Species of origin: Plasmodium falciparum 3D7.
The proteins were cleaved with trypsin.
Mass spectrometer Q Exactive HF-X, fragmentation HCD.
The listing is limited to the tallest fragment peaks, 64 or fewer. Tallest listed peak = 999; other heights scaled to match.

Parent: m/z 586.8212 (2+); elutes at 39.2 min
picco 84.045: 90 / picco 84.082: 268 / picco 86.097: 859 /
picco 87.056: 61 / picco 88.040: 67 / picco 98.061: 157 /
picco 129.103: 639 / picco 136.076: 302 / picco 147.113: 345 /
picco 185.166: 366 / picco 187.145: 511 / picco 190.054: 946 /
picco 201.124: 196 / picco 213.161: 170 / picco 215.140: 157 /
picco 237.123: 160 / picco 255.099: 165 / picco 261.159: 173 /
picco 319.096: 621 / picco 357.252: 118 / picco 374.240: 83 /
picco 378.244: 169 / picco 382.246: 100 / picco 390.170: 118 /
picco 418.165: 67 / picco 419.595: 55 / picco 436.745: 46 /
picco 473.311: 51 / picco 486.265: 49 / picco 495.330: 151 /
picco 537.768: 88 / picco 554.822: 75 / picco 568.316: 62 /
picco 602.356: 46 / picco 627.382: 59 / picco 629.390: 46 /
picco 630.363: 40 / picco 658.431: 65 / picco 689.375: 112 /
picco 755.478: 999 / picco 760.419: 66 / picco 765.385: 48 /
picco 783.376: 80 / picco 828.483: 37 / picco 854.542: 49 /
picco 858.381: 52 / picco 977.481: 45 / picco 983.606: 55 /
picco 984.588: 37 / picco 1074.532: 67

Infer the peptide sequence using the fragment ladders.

Since the precursor at m/z 586.8212 has charge 2+, its neutral mass is 1171.628 Da.

y series | from C-terminus | start H2O + H+ (19.018):
y1 147.113: +128.095 = K
y 261.159: +114.046 = a gap consistent with N, or G + G
y 374.240: +113.081 = L/I
y 473.311: +99.071 = V
y 658.431: +185.120 = a gap consistent with G + K
y 755.478: +97.047 = P
y 854.542: +99.064 = V
Mass difference, last y ion to MH+: 318.09 = a stretch of undetermined residues

b series | from N-terminus | start H+ (1.007):
b1 190.054: +189.047 = M(+15.99) with the terminal +42.01
b2 319.096: +129.042 = E
b3 418.165: +99.069 = V

The steps fix (+42.01)-M(+15.99)EVP[185.120 Da]VL[114.046 Da]K, where a mass stands for residues that they leave open. L is written for L/I.

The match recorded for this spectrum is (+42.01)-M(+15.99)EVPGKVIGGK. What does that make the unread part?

The gap of 185.120 is GK, calculated 185.116.
The gap of 114.046 is GG, calculated 114.043.
Total: 1171.627 Da calculated, 1171.628 Da from the precursor.

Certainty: 99%
Assignments:
147.113 → y1 +K
261.159 → y3 +GG
374.240 → y4 +I
473.311 → y5 +V
658.431 → y7 +GK
755.478 → y8 +P
378.244 → y8(2+)
854.542 → y9 +V
190.054 → b1 +(+42.01)-M(+15.99)
319.096 → b2 +E
418.165 → b3 +V
129.103 → y1-H2O
255.099 → b2-CH4SO
390.170 → a3
554.822 → p-CH4SO(2+)
185.166 → int(VI-CO)
213.161 → int(VI)
382.246 → int(VPGK)
495.330 → int(PGKVI)
84.045 → immonium E-H2O
84.082 → immonium K-NH3
86.097 → immonium L/I